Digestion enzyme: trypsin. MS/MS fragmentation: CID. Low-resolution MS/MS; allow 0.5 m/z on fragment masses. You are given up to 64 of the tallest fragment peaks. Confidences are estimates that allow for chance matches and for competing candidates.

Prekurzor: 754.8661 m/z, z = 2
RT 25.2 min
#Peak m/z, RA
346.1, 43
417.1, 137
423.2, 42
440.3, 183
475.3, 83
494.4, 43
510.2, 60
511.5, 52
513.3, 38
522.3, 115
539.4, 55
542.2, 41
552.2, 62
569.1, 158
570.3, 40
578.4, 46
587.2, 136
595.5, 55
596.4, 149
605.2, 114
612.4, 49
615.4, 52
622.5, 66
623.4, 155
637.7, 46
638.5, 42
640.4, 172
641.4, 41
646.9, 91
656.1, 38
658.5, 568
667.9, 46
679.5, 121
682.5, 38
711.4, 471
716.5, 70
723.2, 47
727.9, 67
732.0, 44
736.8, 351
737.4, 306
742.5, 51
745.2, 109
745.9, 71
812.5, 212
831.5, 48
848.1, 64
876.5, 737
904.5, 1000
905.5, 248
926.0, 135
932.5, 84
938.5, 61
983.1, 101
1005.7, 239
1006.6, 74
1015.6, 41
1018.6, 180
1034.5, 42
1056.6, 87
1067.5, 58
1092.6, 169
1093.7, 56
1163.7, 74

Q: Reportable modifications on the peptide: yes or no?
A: Modifications to report: none.

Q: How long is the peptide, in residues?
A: A total of 14 residues.

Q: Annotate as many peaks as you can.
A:
- y(4), 475.3
- y(5) +F, 622.5
- y(6) +G, 679.5
- y(8) +PQ, 904.5
- y(9) +T, 1005.7
- y(10) +S, 1092.6
- y(11) +A, 1163.7
- y(12)^2 +E, 646.9
- y(13)^2 +E, 711.4
- b(3) +SEE, 346.1
- b(4) +A, 417.1
- b(6) +ST, 605.2
- b(10), 1034.5
- b(6)-H2O, 587.2
- parent-H2O^2, 745.9
- y(8) iso1, 905.5
- y(9) iso1, 1006.6
- y(10) iso1, 1093.7

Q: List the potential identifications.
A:
* SEEASTPQGFNTLK: secure

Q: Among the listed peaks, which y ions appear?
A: y4, y5, y6, y8, y9, y10, y11, y12 and y13.

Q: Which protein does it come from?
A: General stress protein 13 (yugI, P80870), residues 99 to 112.